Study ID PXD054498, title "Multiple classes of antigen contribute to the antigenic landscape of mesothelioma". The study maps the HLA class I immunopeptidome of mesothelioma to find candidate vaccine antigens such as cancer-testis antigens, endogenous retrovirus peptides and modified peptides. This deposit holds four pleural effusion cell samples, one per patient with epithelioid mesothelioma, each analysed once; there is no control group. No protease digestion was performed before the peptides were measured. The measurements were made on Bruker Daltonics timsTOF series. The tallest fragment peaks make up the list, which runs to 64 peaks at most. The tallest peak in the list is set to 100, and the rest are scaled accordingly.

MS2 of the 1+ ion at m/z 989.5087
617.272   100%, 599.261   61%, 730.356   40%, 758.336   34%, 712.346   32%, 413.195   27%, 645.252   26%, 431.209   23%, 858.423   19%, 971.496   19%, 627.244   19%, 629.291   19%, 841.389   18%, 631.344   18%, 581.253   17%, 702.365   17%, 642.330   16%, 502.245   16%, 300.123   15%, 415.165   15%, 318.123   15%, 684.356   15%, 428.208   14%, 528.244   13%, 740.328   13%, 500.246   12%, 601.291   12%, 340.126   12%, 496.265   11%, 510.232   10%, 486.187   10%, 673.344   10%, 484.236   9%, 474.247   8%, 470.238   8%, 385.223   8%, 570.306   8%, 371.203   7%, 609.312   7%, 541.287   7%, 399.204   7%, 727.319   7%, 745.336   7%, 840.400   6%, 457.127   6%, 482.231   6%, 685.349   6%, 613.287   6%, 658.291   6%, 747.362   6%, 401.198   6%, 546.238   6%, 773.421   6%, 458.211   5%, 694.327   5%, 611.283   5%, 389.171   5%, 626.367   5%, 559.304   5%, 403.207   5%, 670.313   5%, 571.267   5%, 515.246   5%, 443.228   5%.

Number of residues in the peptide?
Residues: 9.

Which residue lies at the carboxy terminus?
Leucine or isoleucine, L/I.

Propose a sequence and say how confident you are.
SETIADIQL
Reliability: near certain

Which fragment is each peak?
- 559.304: y5
- 318.123: b3 +SET
- 431.209: b4 +I
- 502.245: b5 +A
- 617.272: b6 +D
- 730.356: b7 +I
- 858.423: b8 +Q
- 541.287: y5-H2O
- 413.195: b4-H2O
- 484.236: b5-H2O
- 599.261: b6-H2O
- 712.346: b7-H2O
- 840.400: b8-H2O
- 841.389: b8-NH3
- 474.247: a5
- 702.365: a7
- 971.496: p-H2O
- 401.198: internal-TIAD
- 428.208: internal-ADIQ

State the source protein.
Phosphatidylinositol 4,5-bisphosphate 3-kinase catalytic subunit beta isoform (PIK3CB, P42338), residues 857 to 865.